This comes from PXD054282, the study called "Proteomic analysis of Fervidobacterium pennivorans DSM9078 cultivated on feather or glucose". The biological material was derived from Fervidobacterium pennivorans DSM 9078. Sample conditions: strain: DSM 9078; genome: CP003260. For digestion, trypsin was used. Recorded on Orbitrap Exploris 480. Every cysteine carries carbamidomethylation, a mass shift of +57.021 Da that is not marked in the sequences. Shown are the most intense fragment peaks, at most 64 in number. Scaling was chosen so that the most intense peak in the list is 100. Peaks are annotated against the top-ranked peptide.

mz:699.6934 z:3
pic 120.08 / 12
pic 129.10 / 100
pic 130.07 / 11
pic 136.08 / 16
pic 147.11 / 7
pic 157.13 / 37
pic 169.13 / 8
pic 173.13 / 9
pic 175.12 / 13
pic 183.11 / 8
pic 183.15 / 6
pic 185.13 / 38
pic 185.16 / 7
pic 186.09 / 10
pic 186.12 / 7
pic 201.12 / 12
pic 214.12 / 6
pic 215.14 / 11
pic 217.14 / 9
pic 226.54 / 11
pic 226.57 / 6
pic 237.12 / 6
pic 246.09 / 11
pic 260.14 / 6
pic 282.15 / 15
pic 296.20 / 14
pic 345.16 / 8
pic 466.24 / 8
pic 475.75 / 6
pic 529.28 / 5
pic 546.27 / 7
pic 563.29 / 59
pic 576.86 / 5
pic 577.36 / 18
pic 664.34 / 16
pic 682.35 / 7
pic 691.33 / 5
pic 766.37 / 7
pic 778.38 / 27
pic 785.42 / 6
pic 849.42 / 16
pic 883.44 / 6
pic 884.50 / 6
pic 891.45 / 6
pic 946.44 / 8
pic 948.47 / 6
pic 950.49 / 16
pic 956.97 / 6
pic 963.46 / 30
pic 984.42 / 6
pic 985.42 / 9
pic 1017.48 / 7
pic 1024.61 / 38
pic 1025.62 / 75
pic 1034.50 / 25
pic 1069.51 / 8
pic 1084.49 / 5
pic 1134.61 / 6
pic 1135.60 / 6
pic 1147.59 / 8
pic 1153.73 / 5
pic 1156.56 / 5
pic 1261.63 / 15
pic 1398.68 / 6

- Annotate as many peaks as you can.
  175.12 y(1)
466.24 y(4)
563.29 y(5)
282.15 y(5)(2+)
664.34 y(6)
778.38 y(7)
849.42 y(8)
963.46 y(9)
1034.50 y(10)
1147.59 y(11)
1261.63 y(12)
1398.68 y(13)
891.45 y(17)(2+)
956.97 y(18)(2+)
185.13 b(2)
529.28 b(5)
950.49 b(9)
475.75 b(9)(2+)
1134.61 b(11)
546.27 y(5)-NH3
946.44 y(9)-NH3
1017.48 y(10)-NH3
691.33 y(13)-NH3(2+)
157.13 a(2)
186.09 int AN
186.12 int NV-CO
214.12 int NV
246.09 int MN
345.16 int MNV
120.08 imm. F
1135.60 b(11) iso1

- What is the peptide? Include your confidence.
  1. LAMNVVAHNIANANTPGFSR (99%)

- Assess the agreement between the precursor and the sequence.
  The m/z calculates to 699.6935, so the error is -0.1 ppm.